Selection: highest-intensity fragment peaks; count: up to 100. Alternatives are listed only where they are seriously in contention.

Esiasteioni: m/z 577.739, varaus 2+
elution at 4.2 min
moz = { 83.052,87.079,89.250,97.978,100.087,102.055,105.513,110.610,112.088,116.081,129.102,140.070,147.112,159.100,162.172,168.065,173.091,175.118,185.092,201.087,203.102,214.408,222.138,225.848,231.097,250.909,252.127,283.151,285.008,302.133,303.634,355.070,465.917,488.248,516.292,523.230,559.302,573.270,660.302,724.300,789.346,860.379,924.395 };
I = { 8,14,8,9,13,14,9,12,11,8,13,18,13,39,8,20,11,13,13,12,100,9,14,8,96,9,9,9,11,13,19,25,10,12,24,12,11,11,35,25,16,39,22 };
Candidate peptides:
- TEAESNSNM(+15.99)R | 99%
Modified residues: oxidation on M9; Molecular formula: C42H71N15O21S; Calculated mass: 1153.4670 Da; Intensity explained: 51%; Bond coverage: 5 of 9; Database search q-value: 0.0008; Species: Homo sapiens; Precursor neutral mass: 1153.463 Da; Stretches of unproven order: T1-E2, S5-N6, S7-M9
Peak identities: 175.118 -> y1, 523.230 -> y4, 724.300 -> y6, 924.395 -> y8, 231.097 -> b2, 302.133 -> b3, 573.270 -> y5-CH4SO, 660.302 -> y6-CH4SO, 789.346 -> y7-CH4SO, 860.379 -> y8-CH4SO, 203.102 -> a2, 102.055 -> Imm-E, 112.088 -> Imm-R-NH3

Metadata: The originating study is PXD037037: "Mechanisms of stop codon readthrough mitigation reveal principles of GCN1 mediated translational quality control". The study's record names Caenorhabditis elegans and Homo sapiens. Proteins were cut into peptides with trypsin. Acquired on Q Exactive HF with HCD.